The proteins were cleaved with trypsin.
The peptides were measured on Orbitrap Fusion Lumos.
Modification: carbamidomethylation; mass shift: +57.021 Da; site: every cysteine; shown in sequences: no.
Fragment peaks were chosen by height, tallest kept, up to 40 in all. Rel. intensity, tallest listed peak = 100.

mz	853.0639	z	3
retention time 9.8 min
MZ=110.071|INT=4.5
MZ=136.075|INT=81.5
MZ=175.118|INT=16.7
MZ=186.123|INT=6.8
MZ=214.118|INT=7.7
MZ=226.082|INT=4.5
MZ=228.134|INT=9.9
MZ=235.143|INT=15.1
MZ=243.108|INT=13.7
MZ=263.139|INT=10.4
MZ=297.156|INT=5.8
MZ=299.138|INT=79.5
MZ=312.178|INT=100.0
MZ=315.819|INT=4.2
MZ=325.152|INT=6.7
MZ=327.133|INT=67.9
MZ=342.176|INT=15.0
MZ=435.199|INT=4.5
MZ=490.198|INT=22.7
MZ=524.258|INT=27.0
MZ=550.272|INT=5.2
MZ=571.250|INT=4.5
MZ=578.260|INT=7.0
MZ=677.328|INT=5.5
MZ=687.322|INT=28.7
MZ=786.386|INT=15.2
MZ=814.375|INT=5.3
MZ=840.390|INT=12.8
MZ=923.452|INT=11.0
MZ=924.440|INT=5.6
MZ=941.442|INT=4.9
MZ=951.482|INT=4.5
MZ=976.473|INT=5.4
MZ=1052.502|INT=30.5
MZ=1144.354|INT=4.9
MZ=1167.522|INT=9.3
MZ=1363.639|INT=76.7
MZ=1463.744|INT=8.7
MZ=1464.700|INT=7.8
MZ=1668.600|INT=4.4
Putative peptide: YYYVQNVYTPVDEHVYPDHR
Estimated confidence: very strong, 99%
Modified residues: none
Molecular formula: C119H161N29O35
Calculated monoisotopic mass: 2556.1710 Da
Error: -0.4 ppm
Intensity explained: 89%
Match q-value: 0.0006
Precursor neutral mass: 2556.170 Da
Residues whose order the peaks leave open: V4-V7, P10-V11, P17-D18
Annotated peaks: 110.071 is H immonium | 136.075 is Y immonium | 175.118 is y1 | 186.123 is int(NV-28) | 214.118 is int(NV) | 228.134 is int(VQ) | 235.143 is int(YV-28) | 243.108 is int(QN) | 263.139 is int(YV) | 299.138 is a2 | 312.178 is y2 | 327.133 is b2 | 342.176 is int(VQN) | 490.198 is b3 | 524.258 is y4 | 571.250 is b4-18 | 578.260 is int(PVDEH) | 677.328 is int(PVDEHV) | 687.322 is y5 | 786.386 is y6 | 814.375 is y13^2 | 923.452 is y7 | 1052.502 is y8 | 1167.522 is y9 | 1363.639 is y11 | 1464.700 is y12